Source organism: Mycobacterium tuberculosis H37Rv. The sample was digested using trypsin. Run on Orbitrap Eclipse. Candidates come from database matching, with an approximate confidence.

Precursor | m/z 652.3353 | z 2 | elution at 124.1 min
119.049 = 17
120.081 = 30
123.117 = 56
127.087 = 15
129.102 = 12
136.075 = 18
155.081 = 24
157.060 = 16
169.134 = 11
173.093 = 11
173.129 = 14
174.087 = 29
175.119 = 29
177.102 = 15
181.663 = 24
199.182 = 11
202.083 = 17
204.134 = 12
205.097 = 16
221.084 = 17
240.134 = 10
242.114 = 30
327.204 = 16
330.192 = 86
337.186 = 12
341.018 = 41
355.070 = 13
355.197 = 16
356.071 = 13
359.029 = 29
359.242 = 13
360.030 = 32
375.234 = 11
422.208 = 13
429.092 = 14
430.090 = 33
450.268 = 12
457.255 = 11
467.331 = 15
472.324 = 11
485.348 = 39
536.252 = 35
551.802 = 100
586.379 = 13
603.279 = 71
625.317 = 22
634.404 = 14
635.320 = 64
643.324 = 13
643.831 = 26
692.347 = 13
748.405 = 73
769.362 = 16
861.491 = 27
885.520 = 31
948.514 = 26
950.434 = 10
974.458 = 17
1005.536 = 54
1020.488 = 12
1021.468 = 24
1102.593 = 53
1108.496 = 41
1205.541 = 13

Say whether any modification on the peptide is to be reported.
No, nothing to report.

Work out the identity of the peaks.
204.134 [y2 +GK]; 422.208 [y4 +MS]; 536.252 [y5 +N]; 635.320 [y6 +V]; 748.405 [y7 +I]; 861.491 [y8 +I]; 948.514 [y9 +S]; 1005.536 [y10 +G]; 1102.593 [y11 +P]; 551.802 [y11^2]; 202.083 [b2 +NS]; 129.102 [y1-18]; 174.087 [a2]; 643.831 [p-17^2]; 242.114 [int(SPG)]; 327.204 [int(IVN)]; 355.197 [int(PGSI)]

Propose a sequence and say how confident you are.
NSPGSIIVNMSGK
Certainty: 99%

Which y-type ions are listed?
y2, y4, y5, y6, y7, y8, y9, y10 and y11.

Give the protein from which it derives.
3-oxosteroid 1-dehydrogenase (kstD, P71864), residues 338 to 350.